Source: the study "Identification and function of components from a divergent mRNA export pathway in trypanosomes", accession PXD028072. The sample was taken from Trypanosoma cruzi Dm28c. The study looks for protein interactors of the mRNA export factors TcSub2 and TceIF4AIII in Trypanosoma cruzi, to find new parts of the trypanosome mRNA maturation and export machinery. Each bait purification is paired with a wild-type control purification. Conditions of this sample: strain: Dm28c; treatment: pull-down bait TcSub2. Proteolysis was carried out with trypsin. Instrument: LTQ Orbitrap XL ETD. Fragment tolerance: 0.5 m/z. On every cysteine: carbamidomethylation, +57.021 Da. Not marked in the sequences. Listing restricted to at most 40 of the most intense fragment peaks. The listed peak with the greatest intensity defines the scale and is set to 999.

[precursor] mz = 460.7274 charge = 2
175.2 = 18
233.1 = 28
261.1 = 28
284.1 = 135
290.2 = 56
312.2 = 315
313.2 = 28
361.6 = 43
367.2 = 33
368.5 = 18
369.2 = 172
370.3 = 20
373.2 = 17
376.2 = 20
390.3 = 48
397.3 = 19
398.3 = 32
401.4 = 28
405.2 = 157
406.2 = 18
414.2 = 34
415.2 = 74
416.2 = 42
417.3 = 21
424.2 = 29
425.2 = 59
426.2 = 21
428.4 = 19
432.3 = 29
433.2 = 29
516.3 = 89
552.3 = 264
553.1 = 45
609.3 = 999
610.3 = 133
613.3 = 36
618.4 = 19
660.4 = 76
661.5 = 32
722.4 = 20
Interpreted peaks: 175.2 = y1 +R | 290.2 = y2 +D | 405.2 = y3 +D | 552.3 = y4 +F | 609.3 = y5 +G | 722.4 = y6 +I | 390.3 = y7^2+ +G | 312.2 = b3 +[Formyl]-LGI | 369.2 = b4 +G | 516.3 = b5 +F | 613.3 = b6-H2O | 284.1 = a3 | 370.3 = b4 13C | 406.2 = y3 13C | 553.1 = y4 13C | 610.3 = y5 13C
Interpretation: [Formyl]-LGIGFDDR
Confidence: toss-up
Other possibilities: [Formyl]-LGLGFDDR, toss-up
Observed mass: 919.440 Da